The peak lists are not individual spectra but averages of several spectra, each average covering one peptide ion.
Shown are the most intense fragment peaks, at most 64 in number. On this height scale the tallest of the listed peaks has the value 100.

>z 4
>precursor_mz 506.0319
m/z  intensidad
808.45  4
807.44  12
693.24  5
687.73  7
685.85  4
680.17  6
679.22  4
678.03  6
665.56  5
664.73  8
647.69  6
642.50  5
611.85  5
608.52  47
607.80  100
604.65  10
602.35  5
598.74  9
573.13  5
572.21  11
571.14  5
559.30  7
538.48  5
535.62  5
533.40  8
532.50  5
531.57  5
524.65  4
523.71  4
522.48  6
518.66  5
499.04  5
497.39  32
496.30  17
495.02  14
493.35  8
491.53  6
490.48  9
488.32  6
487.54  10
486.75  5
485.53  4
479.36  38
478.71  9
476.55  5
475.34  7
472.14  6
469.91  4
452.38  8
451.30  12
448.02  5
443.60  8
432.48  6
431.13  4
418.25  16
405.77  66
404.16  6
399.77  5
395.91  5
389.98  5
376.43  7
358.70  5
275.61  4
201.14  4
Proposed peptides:
- (+304.21)-LDC(+57.02)NPDNRPLAK(+304.21)	very strong
Modified residues: an iTRAQ 8-plex tag on the N-terminus, carbamidomethylation on C3 and an iTRAQ 8-plex tag on K12
Formula: C72[13C]14H145N25[15N]2O26S
Calculated monoisotopic mass: 2020.0985 Da
Share of listed intensity explained: 39%
Bond coverage: 6 of 11
Order taken from the database: P5-L10
Peaks accounted for: {"y1": 451.30, "y2": 522.48, "y8++": 607.80, "y8+++": 405.77, "y9+++": 443.60, "y10+++": 497.39, "b1": 418.25, "b2": 533.40, "b4": 807.44, "b4 M+1": 808.45}

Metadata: The sample was sourced from Arabidopsis thaliana. Fragmented by CID. Low-resolution MS/MS; allow 0.5 m/z on fragment masses.